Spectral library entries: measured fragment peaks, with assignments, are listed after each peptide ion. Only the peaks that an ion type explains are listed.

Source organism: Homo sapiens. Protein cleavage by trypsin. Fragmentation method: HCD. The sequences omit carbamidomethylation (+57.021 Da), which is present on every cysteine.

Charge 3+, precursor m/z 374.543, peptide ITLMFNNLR
(86.10, 1000) immonium L/I, (87.06, 211) immonium N, (104.05, 107) immonium M, (112.09, 55) immonium R-NH3
(120.08, 884) immonium F, (158.09, 63) y1-NH3, (175.12, 274) y1, (187.14, 273) a2
(197.13, 297) b2-H2O, (215.14, 119) b2, (288.20, 88) y2, (310.21, 206) b3-H2O
(402.25, 49) y3, (499.26, 44) y4-NH3, (516.29, 41) y4
P(correct): 99%

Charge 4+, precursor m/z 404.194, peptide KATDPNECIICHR
(133.04, 117) immonium C(cam), (175.12, 434) y1, (200.14, 136) b2, (217.08, 148) internal TD
(293.15, 197) y4++, (301.19, 233) b3, (312.18, 215) y2, (349.69, 130) y5++
(398.20, 138) b4-H2O, (399.19, 125) b4-NH3, (416.21, 1000) b4, (429.71, 189) y6++
(472.21, 820) y3, (485.22, 234) y7-H2O++, (585.29, 758) y4, (698.38, 234) y5
P(correct): 99%

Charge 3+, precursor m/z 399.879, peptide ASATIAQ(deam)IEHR
(131.08, 307) a2, (141.07, 62) b2-H2O, (145.10, 56) internal AT-CO, (157.13, 56) internal IA-CO
(159.08, 233) b2, (173.09, 98) internal AT, (175.12, 245) y1, (185.13, 67) internal IA
(187.14, 403) internal TI-CO, (197.13, 53) internal TI-H2O, (201.09, 55) internal AQ(deam), (212.10, 94) b3-H2O
(215.14, 122) internal TI, (242.11, 79) internal SAT-H2O, (260.12, 91) internal SAT, (312.18, 310) y2
(333.17, 55) y5-H2O++, (377.70, 183) y6++, (434.24, 122) y7++, (441.22, 203) y3
(484.76, 100) y8++, (520.28, 54) y9++, (554.31, 365) y4, (665.34, 76) y5-H2O
(683.35, 384) y5, (754.39, 1000) y6, (867.47, 182) y7
P(correct): 99%